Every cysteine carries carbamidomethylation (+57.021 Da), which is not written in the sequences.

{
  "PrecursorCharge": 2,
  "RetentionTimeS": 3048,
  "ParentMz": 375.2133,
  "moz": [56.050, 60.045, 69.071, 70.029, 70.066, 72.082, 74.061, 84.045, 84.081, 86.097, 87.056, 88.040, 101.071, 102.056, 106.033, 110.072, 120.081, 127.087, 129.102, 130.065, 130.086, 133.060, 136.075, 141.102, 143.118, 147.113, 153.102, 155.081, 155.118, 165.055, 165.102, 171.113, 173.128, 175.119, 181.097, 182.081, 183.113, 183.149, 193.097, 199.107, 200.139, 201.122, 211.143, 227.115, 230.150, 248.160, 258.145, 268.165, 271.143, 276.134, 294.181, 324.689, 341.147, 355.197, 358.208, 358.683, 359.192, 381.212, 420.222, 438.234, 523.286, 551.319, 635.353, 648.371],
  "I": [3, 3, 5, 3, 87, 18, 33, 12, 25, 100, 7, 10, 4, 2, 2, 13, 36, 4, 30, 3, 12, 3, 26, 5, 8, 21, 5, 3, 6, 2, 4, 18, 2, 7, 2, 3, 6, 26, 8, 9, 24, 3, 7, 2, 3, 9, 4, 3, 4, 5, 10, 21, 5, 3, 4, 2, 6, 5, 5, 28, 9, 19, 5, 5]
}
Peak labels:
y1 +K	147.113
y2 +F	294.181
y3 +S	381.212
y4 +G	438.234
y5 +I	551.319
y6 +P	648.371
y6++	324.689
b2 +TP	199.107
y1-H2O	129.102
y1-NH3	130.086
y4-H2O	420.222
b2-H2O	181.097
a1	74.061
a2	171.113
PI-CO internal	183.149
PI internal	211.143
IGS internal	258.145
PIG internal	268.165
PIGS internal	355.197
imm S	60.045
imm P	70.066
imm K-NH3	84.081
imm L/I	86.097
imm F	120.081
Peptide call: TPIGSFK
Estimated confidence: 99%
Modified residues: none; Elemental formula: C35H56N8O10; Monoisotopic mass: 748.4119 Da; Error: +0.1 ppm; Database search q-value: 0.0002; Source protein: Acetyl-CoA acetyltransferase, mitochondrial (acat1, Q6AZA0); Location: 43-49; Organism: Danio rerio; Stretches of unproven order: none

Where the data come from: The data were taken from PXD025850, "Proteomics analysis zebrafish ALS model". Origin (species): Danio rerio. Conditions of this sample: material: whole larvae; time: 6 days post fertilization. The sample was digested using trypsin. Measurements were performed with Q Exactive as the instrument.